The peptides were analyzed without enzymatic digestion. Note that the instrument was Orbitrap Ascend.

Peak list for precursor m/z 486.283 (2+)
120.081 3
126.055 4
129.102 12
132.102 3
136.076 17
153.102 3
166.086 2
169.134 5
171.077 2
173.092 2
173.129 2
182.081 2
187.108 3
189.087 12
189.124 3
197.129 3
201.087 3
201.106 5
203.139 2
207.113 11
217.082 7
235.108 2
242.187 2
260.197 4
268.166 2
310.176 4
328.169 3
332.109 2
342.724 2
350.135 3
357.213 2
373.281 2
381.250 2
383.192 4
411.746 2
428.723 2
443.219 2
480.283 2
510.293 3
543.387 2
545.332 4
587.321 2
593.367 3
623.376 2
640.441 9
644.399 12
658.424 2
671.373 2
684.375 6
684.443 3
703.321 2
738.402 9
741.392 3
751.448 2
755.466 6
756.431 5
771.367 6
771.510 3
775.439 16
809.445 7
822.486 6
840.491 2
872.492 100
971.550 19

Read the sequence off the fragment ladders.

Precursor (2+) at m/z 486.283: neutral mass 970.551 Da.

With water plus a proton (19.018) as the starting point, the y ladder from the C-terminus reads:
y1 132.102: +113.084 = L/I
y2 189.124: +57.022 = G
y? 545.332: +356.208 = a gap, not read here
y? 644.399: +99.067 = V
y? 775.439: +131.040 = M
y? 872.492: +97.053 = P
Subtracting the last y ion from MH+: 99.07 = V

b-ion ladder, read starting at the N-terminus, from a single proton (1.007):
b2 197.129: +196.122 = tentatively P + V, order unknown
b3 328.169: +131.040 = M
b? 684.375: +356.206 = a gap, not read here
From: last b ion; to: whole peptide (MH+ - H2O); difference: 269.17 = tentatively L/I + R, order unknown

Across the two ladders, b 684.375 to the complement of y 545.332: 257.14 = tentatively E + K, or R + T, order unknown
Across the two ladders, b 684.375 to the complement of y 189.124: 99.07 = V

Sequence with mass gaps: VPMV<257.14>VGL. L is written for L/I.

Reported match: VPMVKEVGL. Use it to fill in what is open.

257.14 Da is KE, whose residues add up to 257.138.
The peptide's calculated mass is 970.552 Da.

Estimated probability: 99%
Peaks accounted for: 132.102 y1, 169.134 a2, 189.124 y2, 197.129 b2, 328.169 b3, 357.213 internal VKE, 545.332 y5, 644.399 y6, 684.375 b6, 775.439 y7, 872.492 y8